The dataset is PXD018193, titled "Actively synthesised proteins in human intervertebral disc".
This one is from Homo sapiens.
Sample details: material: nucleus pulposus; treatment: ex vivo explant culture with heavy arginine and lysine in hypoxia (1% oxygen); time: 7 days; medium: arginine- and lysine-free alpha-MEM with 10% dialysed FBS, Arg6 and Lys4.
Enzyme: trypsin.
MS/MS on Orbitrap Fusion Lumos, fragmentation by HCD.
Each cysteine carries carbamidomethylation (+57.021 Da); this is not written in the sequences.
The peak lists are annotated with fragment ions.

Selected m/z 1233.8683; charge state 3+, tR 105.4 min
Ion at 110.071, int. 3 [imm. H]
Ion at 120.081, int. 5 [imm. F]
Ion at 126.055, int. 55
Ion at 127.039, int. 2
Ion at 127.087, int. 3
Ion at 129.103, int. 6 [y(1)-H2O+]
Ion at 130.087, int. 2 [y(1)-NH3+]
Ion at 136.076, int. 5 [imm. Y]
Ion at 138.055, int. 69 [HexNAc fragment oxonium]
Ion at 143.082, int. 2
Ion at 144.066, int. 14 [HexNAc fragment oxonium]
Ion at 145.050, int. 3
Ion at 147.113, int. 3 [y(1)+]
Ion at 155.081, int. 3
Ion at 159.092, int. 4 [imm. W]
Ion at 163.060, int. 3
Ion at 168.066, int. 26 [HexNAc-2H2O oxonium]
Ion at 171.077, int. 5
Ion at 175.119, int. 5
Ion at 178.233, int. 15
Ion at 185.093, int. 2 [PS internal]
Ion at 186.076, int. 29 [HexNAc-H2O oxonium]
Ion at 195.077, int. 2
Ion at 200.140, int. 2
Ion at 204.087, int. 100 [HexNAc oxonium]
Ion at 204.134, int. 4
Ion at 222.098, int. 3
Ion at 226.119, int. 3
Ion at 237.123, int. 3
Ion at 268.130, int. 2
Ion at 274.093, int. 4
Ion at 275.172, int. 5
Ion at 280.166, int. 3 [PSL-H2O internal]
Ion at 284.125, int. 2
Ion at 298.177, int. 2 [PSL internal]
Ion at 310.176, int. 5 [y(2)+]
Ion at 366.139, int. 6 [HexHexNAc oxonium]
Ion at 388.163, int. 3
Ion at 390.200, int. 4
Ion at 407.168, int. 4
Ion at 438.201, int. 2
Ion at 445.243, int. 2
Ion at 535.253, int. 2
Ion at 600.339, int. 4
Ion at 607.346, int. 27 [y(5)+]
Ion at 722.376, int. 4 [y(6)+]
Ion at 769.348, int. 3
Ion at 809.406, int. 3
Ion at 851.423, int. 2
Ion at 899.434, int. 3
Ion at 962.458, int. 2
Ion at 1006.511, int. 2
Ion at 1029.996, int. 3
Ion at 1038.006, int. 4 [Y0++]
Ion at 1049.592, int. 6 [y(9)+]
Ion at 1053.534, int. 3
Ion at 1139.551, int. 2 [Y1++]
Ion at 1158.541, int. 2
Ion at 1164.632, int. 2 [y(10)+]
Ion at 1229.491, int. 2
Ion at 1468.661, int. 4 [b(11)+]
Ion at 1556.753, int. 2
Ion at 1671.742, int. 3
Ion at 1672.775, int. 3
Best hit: YFWYHN(HexNAc4Hex5)DTLLDPSLYK isolated at M+2 [strong]
Modified residues: an N-glycan of composition HexNAc4Hex5 on N6
Elemental formula: C163H237N25O72
Share of listed intensity explained: 65%
Organism: Homo sapiens
Residues whose order the peaks leave open: Y1-N6, T8-L10, P12-L14